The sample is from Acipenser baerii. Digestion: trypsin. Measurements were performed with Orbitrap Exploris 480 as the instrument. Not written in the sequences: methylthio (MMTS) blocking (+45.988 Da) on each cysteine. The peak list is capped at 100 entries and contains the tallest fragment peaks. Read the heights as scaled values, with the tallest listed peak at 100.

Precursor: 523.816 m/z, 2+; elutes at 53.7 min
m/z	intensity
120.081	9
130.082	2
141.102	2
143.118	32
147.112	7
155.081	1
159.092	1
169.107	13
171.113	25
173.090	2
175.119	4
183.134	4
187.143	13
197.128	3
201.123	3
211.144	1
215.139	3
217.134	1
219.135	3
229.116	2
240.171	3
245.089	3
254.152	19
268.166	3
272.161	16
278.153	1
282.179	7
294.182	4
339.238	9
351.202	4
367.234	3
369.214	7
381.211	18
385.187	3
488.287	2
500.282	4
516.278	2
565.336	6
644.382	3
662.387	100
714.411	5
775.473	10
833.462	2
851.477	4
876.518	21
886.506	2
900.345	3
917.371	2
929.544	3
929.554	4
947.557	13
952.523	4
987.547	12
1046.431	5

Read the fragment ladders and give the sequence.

Precursor at m/z 523.816 and 2+, hence neutral mass 1045.617 Da.

y fragments, read from the C-terminus, starting with one water and one proton (19.018):
y1 147.112: +128.094 = K
y2 294.182: +147.070 = F
y3 381.211: +87.029 = S
y5 565.336: +184.125 = possibly A + L/I
y6 662.387: +97.051 = P
y7 775.473: +113.086 = L/I
y8 876.518: +101.045 = T
y9 947.557: +71.039 = A
MH+ exceeds the last y ion by 99.07, corresponding to V

Beginning at a proton (1.007), read the b ions from the N-terminus:
b2 171.113: +170.106 = possibly A + V, or G + L/I
b3 272.161: +101.048 = T

From these steps alone: VATLP[gap 184.125]SFK. L is written for L/I.

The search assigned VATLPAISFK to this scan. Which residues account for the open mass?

AI weighs 184.121, for the gap of 184.125.
Calculated mass 1045.617 Da; observed 1045.617 Da.

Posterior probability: 99%
Peak identities:
imm F	120.08
a(2)	143.12
y(1)	147.11
b(2)	171.11
int(TL-CO)	187.14
int(TL-H2O)	197.13
int(IS)	201.12
int(LP)	211.14
int(TL)	215.14
b(3)-H2O	254.15
b(3)	272.16
int(LPA)	282.18
y(2)	294.18
b(4)-H2O	367.23
int(PAIS)	369.21
y(3)	381.21
int(PAISF)	516.28
y(5)	565.34
y(6)-H2O	644.38
y(6)	662.39
y(7)	775.47
y(8)	876.52
y(9)-H2O	929.54
y(9)	947.56
Another precursor seems to contribute: LDEFITHTLPLDR (3+), giving y(1) 175.12, b(2) 229.12, y(4) 500.28, y(6) 714.41, y(7) 851.48, y(8) 952.52